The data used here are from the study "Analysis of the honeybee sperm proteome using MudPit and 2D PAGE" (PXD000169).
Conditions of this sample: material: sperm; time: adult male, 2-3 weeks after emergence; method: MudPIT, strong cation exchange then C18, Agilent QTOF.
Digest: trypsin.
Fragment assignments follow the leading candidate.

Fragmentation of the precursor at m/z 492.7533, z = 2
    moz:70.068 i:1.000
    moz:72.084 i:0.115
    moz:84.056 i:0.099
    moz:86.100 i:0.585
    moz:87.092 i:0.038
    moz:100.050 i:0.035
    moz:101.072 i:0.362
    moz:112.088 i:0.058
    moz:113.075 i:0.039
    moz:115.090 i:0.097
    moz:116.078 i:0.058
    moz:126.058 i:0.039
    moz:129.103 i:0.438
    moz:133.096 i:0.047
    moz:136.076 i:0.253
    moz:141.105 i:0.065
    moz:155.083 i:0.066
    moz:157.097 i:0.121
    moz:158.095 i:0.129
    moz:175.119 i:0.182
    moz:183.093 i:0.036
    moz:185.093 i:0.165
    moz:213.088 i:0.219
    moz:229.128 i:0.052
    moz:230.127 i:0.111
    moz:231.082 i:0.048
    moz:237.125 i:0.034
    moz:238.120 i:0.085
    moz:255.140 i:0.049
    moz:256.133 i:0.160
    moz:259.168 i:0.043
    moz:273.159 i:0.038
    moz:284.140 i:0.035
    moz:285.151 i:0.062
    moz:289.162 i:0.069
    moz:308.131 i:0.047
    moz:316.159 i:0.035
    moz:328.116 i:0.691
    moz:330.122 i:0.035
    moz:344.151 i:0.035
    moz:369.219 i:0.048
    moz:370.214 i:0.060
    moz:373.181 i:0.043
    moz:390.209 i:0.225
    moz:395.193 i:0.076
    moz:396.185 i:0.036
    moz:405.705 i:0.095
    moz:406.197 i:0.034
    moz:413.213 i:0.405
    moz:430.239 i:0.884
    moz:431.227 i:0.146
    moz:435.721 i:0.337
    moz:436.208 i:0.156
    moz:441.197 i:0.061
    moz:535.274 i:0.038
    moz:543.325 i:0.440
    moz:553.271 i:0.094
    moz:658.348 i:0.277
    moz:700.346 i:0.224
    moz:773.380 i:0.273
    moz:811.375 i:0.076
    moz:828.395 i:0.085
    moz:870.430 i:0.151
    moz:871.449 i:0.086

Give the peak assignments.
immonium Q = 101.072 | immonium R-NH3 = 112.088 | a2 = 129.103 | immonium Y = 136.076 | b2 = 157.097 | y1-NH3 = 158.095 | y1 = 175.119 | b3 = 285.151 | y3 = 289.162 | y4-NH3 = 373.181 | y4 = 390.209 | y7-H2O 2+ = 405.705 | y5 = 553.271 | y6 = 700.346 | y7-NH3 = 811.375 | y7 = 828.395

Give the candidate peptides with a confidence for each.
GVQFYTGGR
How sure: 90%

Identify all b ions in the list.
b2 and b3.

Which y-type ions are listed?
y1, y3, y4, y5, y6 and y7.